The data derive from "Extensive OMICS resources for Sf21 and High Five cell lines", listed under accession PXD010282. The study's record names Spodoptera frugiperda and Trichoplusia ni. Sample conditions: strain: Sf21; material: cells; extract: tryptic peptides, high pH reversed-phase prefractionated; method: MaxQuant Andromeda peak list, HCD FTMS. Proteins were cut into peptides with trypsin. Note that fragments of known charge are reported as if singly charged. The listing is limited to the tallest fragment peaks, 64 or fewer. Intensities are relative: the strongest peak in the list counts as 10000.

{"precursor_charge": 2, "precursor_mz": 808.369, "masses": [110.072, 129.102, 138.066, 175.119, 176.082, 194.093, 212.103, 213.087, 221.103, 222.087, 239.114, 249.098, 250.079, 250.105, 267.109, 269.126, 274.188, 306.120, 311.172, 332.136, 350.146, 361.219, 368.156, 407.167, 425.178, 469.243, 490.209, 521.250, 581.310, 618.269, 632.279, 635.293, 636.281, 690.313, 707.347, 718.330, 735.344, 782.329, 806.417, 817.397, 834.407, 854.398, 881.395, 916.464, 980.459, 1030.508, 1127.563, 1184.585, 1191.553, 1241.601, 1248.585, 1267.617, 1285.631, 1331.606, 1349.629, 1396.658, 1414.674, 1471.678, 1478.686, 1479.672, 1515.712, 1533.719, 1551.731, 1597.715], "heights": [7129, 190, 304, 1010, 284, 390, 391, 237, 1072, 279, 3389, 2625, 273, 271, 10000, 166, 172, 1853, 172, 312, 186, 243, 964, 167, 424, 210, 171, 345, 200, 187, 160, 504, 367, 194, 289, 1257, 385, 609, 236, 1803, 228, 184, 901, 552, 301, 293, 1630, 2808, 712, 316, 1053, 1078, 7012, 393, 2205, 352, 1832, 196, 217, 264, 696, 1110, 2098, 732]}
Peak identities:
  110.072 imm H
  175.119 y1
  212.103 int(PN)
  239.114 a2
  249.098 b2-H2O
  267.109 b2
  269.126 int(GPN)
  274.188 y2
  311.172 int(PNV)
  350.146 b3-H2O
  361.219 y3
  368.156 b3
  407.167 b4-H2O
  425.178 b4
  521.250 y4
  618.269 b6-H2O
  635.293 y5
  636.281 b6
  707.347 a7
  718.330 y6-CH4SO
  735.344 b7
  782.329 y6
  806.417 a8
  817.397 y7-CH4SO
  834.407 b8
  881.395 y7
  916.464 y8-CH4SO
  980.459 y8
  1030.508 y9-CH4SO
  1127.563 y10-CH4SO
  1184.585 y11-CH4SO
  1191.553 y10
  1248.585 y11
  1285.631 y12-CH4SO
  1331.606 y12-H2O
  1349.629 y12
  1414.674 y13-CH4SO
  1478.686 y13
Proposed peptides:
  HETGPNVVM(+15.99)NC(+57.02)SVR, probability 99%
PTMs: oxidation on M9 and carbamidomethylation on C11
Elemental formula: C64H106N22O23S2
Monoisotopic mass: 1614.7243 Da
Bonds covered: 12 of 13
Observed mass: 1614.723 Da
Order not shown by the fragments: P5-N6